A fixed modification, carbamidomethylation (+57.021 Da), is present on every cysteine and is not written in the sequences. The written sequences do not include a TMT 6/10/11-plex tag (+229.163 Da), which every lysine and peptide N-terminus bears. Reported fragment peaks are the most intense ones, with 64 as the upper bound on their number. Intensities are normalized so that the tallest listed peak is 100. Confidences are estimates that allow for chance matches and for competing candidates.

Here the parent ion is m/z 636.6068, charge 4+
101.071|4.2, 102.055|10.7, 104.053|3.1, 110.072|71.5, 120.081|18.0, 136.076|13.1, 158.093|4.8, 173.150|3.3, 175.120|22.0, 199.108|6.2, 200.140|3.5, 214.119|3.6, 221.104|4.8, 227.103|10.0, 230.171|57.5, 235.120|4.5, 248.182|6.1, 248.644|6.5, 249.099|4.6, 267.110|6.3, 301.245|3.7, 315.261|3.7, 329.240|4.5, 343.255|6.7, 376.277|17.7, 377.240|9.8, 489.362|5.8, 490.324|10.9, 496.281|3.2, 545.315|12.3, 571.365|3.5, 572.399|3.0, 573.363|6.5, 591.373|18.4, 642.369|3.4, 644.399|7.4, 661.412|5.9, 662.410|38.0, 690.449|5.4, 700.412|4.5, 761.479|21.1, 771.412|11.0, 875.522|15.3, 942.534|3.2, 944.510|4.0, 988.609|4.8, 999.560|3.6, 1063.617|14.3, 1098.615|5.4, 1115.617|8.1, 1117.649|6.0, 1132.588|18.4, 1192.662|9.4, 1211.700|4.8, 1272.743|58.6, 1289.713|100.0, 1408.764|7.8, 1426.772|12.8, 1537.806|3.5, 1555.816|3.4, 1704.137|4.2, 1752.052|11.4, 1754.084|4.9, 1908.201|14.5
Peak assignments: y1 at 175.12, y4 at 690.45, y7 at 1063.62, y8 at 1192.66, y9 at 1289.71, y10 at 1426.77, y11 at 1555.82, b1 at 377.24, b2 at 490.32, b3 at 591.37, b4 at 662.41, b5 at 761.48, b6 at 875.52, b7 at 988.61, b8 at 1117.65, y1-17 at 158.09, y10-18 at 1408.76, y11-18 at 1537.81, b3-18 at 573.36, b4-18 at 644.40, internal PE-28 at 199.11, internal VN at 214.12, internal PE at 227.10, internal HP at 235.12, internal EH-18 at 249.10, internal EH at 267.11, E immonium at 102.06, M immonium at 104.05, H immonium at 110.07, F immonium at 120.08, cleaved tag at 230.17
Sequence: FLTAVNLEHPEMLEKASR - 99%
Modified residues: only the fixed ones; Precursor error: -0.1 ppm; Matched intensity: 66%; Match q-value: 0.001; Precursor neutral mass: 2542.398 Da

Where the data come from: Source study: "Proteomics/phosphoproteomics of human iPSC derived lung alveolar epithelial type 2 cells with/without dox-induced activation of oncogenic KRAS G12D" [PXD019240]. The sample under study is from Homo sapiens. The sample was digested using trypsin. For these measurements the instrument was Q Exactive HF-X. The peak lists were processed by MaxQuant, which moves fragments of known charge to their 1+ m/z.